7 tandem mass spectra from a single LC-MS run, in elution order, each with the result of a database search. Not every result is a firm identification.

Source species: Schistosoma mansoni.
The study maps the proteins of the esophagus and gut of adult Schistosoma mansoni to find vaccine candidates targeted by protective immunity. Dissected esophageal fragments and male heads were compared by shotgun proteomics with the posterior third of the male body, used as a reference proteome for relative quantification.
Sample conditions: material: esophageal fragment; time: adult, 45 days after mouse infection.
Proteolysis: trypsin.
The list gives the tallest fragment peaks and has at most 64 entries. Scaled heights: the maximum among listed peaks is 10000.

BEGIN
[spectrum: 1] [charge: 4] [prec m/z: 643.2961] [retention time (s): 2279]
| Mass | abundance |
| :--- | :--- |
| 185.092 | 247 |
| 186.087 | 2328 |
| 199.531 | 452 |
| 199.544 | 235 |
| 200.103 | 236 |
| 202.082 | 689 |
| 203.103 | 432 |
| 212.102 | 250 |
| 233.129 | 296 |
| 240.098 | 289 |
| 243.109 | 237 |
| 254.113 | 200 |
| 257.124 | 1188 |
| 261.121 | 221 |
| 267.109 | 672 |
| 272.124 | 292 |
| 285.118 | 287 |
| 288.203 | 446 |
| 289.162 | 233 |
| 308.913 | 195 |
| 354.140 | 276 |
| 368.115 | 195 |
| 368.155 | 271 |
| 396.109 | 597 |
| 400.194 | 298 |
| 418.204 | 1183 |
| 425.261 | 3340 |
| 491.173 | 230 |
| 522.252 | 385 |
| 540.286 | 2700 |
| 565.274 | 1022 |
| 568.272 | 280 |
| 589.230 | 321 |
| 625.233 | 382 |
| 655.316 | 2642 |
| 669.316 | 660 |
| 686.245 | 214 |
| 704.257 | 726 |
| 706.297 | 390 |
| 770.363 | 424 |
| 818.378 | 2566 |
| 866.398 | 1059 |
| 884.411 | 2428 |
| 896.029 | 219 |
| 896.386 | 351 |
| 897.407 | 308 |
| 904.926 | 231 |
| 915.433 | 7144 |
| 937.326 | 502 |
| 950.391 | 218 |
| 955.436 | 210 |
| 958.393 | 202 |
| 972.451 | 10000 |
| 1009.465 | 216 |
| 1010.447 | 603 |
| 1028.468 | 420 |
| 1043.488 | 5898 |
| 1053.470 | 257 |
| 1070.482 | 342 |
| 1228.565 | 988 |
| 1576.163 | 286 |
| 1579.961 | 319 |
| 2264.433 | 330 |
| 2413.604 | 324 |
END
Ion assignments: y2 (288.203), y3 (425.261), y5 (655.316), y6 (818.378), y7 (915.433), y8 (972.451), y9 (1043.488), y9²⁺ (522.252), y11 (1228.565), b2 (203.103), b6 (669.316), b7 (770.363), b8 (884.411), b9 (1070.482), y8-NH3 (955.436), b2-H2O (185.092), b3-H2O (272.124), b8-H2O (866.398), b9-NH3 (1053.470), int. NA (186.087), int. QA (200.103), int. SN (202.082), int. PY-CO (233.129), int. NAG (243.109), int. AGQ (257.124), int. PY (261.121), int. HE (267.109), int. HET (368.155), int. PYDD (491.173)
Peptide call: TTSIHETNWSNAGQAGPYDDHLR
Est. probability: 0.99
Other possibilities: none close
Modified residues: none
Protein match: Titin (A0A5K4F423)
Taxon: Schistosoma mansoni

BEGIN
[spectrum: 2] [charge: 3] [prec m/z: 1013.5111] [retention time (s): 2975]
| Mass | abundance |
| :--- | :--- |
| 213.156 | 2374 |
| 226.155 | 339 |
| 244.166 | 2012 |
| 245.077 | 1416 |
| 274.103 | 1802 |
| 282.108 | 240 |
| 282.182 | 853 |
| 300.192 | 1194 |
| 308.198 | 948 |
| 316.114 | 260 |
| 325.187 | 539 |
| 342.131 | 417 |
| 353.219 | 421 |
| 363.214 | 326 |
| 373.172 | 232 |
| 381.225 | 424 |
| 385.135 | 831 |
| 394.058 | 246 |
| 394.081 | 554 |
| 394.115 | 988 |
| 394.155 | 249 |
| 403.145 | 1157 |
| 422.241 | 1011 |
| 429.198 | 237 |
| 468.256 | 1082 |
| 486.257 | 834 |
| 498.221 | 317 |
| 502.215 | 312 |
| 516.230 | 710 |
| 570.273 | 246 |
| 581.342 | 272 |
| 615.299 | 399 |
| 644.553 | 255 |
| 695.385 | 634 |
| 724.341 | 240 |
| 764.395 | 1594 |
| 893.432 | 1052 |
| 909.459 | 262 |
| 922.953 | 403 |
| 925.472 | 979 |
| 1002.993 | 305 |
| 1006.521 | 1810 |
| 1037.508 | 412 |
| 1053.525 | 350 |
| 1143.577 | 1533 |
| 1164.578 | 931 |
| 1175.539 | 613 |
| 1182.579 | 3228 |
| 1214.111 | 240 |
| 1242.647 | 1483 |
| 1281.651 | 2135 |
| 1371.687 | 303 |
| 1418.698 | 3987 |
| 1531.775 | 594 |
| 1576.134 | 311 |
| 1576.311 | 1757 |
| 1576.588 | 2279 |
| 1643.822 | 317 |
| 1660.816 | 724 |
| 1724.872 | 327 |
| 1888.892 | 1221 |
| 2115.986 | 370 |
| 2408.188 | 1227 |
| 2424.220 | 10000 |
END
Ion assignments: y2 (244.166), y3 (381.225), y4 (468.256), y5 (581.342), y6 (695.385), y8 (925.472), y9 (1053.525), y10 (1182.579), y11 (1281.651), y12 (1418.698), y13 (1531.775), y14 (1660.816), y21 (2424.220), b2 (213.156), b3 (300.192), b5 (486.257), b6 (615.299), y2-H2O (226.155), y3-H2O (363.214), y10-H2O (1164.578), y14-NH3 (1643.822), b3-H2O (282.182), b4-H2O (353.219), int. DE (245.077), int. SAD (274.103), int. PPI (308.198), int. ADE (316.114), int. PIN (325.187), int. DEP (342.131), int. VSAD (373.172), int. SADE (403.145), int. PPIN (422.241)
Peptide call: IVSADEPPINLNDEIHVEQTENISHPK
Est. probability: 0.99
Other possibilities: none close
Modified residues: none

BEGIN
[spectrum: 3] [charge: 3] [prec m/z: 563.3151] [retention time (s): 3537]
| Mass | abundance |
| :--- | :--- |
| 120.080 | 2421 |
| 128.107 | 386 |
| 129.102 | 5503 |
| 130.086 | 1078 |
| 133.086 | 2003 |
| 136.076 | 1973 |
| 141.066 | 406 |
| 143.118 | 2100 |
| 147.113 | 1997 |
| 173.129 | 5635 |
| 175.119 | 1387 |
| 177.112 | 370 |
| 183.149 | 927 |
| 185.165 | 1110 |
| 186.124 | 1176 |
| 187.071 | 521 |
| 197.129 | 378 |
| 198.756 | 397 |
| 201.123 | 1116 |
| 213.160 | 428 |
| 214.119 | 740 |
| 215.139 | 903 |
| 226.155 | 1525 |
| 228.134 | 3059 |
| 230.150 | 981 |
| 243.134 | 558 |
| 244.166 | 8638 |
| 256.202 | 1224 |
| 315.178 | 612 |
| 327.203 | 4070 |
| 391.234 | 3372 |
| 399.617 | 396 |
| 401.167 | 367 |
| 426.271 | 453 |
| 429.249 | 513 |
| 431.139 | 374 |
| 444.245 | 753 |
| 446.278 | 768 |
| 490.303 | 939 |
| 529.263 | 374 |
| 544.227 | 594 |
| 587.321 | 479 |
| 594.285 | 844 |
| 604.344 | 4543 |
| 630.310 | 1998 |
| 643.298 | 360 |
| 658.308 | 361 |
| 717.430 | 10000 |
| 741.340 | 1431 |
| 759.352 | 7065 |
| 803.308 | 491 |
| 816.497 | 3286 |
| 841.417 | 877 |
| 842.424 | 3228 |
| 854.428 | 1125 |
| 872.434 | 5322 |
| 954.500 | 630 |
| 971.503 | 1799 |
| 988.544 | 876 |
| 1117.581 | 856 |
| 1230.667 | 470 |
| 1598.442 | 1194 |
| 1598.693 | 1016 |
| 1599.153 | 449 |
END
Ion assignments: y1 (147.113), y2 (244.166), y3 (391.234), y4 (490.303), y5 (604.344), y6 (717.430), y7 (816.497), b2 (230.150), b4 (444.245), b6 (630.310), b7 (759.352), b8 (872.434), b9 (971.503), y1-H2O (129.102), y1-NH3 (130.086), y2-H2O (226.155), y5-NH3 (587.321), b7-H2O (741.340), b8-H2O (854.428), int. LV-CO (185.165), int. NV-CO (186.124), int. GE (187.071), int. LV (213.160), int. NV (214.119), int. EL-CO (215.139), int. LN (228.134), int. EL (243.134), int. VLN (327.203), int. VDGE (401.167), int. VLNV (426.271), int. DGEE (431.139), immonium F (120.080)
Peptide call: TKVDGEELVLNVFPK
Est. probability: 0.99
Other possibilities: none close
Modified residues: none
Protein match: Proteasome activator PA28-gamma (PA28-gamma, C1LZ83)
Taxon: Schistosoma mansoni

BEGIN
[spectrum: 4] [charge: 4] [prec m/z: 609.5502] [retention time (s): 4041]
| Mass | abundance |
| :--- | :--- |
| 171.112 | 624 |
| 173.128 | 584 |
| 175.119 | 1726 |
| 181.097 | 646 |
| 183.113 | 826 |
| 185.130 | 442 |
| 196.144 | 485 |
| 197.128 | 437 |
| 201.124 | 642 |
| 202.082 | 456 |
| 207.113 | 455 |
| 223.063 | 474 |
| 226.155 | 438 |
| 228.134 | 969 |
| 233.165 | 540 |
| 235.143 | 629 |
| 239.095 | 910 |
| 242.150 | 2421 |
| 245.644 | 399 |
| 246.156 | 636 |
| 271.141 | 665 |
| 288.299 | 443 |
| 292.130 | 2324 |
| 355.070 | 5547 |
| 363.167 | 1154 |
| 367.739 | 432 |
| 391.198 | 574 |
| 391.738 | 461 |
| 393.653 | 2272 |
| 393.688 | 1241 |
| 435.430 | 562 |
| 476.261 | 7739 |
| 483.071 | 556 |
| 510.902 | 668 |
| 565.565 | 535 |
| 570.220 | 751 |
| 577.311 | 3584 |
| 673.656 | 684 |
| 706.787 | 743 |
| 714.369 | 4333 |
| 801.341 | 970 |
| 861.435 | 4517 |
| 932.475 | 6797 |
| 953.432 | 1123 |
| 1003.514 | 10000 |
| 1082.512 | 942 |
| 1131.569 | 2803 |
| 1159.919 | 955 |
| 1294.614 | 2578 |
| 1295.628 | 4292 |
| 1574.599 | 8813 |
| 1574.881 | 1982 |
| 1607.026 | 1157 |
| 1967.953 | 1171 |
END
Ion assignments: y1 (175.119), y4 (476.261), y5 (577.311), y6 (714.369), y7 (861.435), y8 (932.475), y9 (1003.514), y10 (1131.569), b3 (271.141), b9 (801.341), b6-H2O (570.220), b11-H2O (953.432), int. LG (171.112), int. AL (185.130), int. NS (202.082), int. GAV (228.134), int. ALG (242.150), int. YQ (292.130), int. YQA (363.167), int. VYQ (391.198)
Peptide call: GVNSDDAAALGAVYQAAFHTPGFR
Est. probability: 0.90
Other possibilities: none close
Modified residues: none

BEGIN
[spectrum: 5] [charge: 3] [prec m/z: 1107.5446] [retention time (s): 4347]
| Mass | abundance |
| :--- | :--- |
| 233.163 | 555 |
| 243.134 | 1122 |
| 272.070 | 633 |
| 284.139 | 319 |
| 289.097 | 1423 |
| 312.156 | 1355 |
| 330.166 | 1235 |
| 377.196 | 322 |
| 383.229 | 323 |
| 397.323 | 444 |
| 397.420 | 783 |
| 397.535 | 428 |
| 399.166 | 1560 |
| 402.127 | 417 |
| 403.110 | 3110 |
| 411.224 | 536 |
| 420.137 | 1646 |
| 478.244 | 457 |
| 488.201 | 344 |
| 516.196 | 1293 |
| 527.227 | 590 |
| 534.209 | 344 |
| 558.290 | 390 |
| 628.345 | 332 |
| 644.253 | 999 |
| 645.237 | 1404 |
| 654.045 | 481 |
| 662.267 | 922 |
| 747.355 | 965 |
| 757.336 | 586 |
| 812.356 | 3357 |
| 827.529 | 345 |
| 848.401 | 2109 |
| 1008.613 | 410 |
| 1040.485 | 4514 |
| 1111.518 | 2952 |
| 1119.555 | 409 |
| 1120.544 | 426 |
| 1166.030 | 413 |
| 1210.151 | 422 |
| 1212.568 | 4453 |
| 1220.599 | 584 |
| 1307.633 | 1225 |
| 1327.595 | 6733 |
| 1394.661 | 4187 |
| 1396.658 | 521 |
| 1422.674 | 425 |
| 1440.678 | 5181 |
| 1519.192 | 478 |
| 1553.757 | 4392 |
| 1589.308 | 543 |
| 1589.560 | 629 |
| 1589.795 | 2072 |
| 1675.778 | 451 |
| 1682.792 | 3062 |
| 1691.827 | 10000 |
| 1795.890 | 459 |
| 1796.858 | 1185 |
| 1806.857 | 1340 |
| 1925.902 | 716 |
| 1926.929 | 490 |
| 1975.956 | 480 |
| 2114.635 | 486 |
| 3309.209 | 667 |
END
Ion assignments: y6 (747.355), y7 (848.401), y10 (1119.555), y11 (1220.599), y12 (1307.633), y13 (1394.661), y16 (1691.827), y17 (1806.857), b3 (330.166), b17 (1926.929), b3-H2O (312.156), b4-H2O (411.224), b5-H2O (558.290), int. PWD (399.166), int. PWDQ (527.227)
Peptide call: ESLVFLEPWDQGIDPTVSSTGTITSNSFHR
Est. probability: 0.90
Other possibilities: none close
Modified residues: none
Protein match: Putative multiple pdz domain protein (A0A3Q0KQL5)
Taxon: Schistosoma mansoni

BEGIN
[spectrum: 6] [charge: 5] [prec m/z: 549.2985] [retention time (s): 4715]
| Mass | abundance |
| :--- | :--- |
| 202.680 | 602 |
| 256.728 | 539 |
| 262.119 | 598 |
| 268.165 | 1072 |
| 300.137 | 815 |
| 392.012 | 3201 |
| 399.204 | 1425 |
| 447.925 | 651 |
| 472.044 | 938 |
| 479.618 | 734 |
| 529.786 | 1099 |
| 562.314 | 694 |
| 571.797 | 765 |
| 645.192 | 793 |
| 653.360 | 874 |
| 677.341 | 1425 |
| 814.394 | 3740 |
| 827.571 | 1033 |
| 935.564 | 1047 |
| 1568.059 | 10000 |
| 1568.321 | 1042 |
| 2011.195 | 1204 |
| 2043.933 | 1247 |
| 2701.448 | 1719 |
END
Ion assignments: y4 (562.314), y5 (677.341), y6 (814.394), b3 (300.137), b4 (399.204), int. PAV (268.165)
Peptide call: MPAVFTTPLRLDLLNFVHDQMRK
Est. probability: 0.60
Other possibilities: none close

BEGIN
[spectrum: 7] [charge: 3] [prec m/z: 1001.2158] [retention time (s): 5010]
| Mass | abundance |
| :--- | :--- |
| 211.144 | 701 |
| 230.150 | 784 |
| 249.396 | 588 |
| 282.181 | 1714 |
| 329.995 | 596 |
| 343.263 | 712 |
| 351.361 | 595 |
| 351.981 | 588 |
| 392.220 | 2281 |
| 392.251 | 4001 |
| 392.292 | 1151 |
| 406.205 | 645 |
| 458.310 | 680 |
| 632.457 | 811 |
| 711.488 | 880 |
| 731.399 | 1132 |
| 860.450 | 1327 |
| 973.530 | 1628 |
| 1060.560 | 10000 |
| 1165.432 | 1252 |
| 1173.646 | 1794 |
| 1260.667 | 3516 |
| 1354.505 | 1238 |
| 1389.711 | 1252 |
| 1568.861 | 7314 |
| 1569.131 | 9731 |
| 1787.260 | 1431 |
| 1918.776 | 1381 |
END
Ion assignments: y6 (731.399), y7 (860.450), y8 (973.530), y9 (1060.560), y10 (1173.646), y11 (1260.667), y12 (1389.711), b2 (230.150)
Peptide call: TKLTLEIKDLQSEIESLSLENSELIR
Est. probability: 0.90
Other possibilities: none close
Modified residues: none